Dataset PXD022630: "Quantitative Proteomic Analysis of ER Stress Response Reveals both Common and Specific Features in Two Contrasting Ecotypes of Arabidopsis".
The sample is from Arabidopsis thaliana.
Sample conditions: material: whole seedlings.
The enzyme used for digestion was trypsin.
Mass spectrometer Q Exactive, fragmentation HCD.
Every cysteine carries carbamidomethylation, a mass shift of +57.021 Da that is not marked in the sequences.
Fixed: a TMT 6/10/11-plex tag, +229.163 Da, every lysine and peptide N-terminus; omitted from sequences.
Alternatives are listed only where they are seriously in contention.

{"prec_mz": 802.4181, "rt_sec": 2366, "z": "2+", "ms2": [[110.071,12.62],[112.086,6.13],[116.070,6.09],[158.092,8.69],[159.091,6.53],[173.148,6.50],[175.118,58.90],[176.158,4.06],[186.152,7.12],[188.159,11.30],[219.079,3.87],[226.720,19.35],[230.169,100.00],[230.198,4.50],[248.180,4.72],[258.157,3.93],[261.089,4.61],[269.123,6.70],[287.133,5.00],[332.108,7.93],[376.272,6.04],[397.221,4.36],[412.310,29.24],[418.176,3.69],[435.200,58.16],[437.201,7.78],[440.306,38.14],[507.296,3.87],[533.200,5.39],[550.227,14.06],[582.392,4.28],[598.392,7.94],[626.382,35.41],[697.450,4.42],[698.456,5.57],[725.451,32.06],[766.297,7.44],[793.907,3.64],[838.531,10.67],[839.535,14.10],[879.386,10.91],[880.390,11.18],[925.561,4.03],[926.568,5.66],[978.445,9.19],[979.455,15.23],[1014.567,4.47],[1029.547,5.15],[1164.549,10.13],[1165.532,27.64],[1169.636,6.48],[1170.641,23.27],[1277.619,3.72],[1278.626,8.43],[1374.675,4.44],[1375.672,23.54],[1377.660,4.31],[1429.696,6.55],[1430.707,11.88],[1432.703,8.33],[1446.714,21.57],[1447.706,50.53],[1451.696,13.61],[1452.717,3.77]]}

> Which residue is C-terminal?
Residue: arginine (R).

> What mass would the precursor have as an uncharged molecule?
1602.822 Da, obtained as 2 × (m/z − 1.00728).

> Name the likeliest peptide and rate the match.
PIWVISEDMER - almost certain, 99%

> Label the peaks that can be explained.
230.169 (intact tag), 175.118 (y1), 435.200 (y3), 440.306 (b2), 626.382 (b3), 725.451 (b4), 412.310 (a2), 550.227 (y4), 880.390 (y7 isotope), 879.386 (y7), 838.531 (b5), 1164.549 (y9), 978.445 (y8), 158.092 (y1-NH3), 598.392 (a3), 332.108 (internal SED), 766.297 (y6), 1429.696 (b10), 159.091 (immonium W), 1169.636 (b8), 112.086 (immonium R-NH3), 533.200 (y4-NH3), 287.133 (y2-NH3), 261.089 (internal ME), 697.450 (a4), 925.561 (b6), 1277.619 (y10), 418.176 (y3-NH3), 793.907 (precursor-NH3++)

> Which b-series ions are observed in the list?
b2, b3, b4, b5, b6, b8 and b10.

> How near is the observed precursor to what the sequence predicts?
The computed m/z is 802.4212; the error is therefore -3.9 ppm.